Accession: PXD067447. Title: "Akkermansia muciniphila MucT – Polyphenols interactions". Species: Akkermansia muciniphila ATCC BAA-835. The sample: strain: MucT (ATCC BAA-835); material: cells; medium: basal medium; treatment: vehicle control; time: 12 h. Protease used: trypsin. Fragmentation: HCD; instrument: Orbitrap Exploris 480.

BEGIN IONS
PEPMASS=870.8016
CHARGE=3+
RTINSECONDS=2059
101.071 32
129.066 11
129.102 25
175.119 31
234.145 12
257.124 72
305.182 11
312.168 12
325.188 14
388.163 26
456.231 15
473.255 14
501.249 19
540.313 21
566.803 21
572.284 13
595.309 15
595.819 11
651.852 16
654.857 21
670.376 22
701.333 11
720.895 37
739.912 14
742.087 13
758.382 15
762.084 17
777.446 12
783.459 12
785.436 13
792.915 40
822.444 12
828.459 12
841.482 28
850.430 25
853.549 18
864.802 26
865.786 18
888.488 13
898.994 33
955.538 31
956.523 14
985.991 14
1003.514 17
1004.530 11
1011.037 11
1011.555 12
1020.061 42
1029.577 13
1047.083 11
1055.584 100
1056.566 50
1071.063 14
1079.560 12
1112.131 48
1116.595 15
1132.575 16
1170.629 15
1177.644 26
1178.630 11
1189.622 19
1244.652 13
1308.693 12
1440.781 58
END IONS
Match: AGQMLAEIDKLPVQLDVQRAEASK (near certain)
Intensity explained: 56%
Cleavages seen: 15 of 23
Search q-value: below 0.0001
Protein: Efflux transporter, RND family, MFP subunit (Amuc_0102, B2ULQ3)
Neutral mass: 2609.383 Da
Order not fixed by the main ion series: A1-G2, K10-L11, P12-V13, V17-E21, S23-K24
Peak assignments:
a2: 101.07
b2: 129.07
y1-H2O: 129.10
y2: 234.15
b3: 257.12
y3: 305.18
PVQ internal: 325.19
b4: 388.16
a5: 473.26
b5: 501.25
b6: 572.28
b7: 701.33
y13++: 720.90
y15++: 841.48
parent-H2O+++: 864.80
y8: 888.49
y16++: 898.99
y17++: 955.54
y9: 1003.51
y18-NH3++: 1011.56
y18++: 1020.06
y19++: 1055.58
y20++: 1112.13
y10: 1116.60
b11: 1170.63
y21++: 1177.64
y11: 1244.65
y13: 1440.78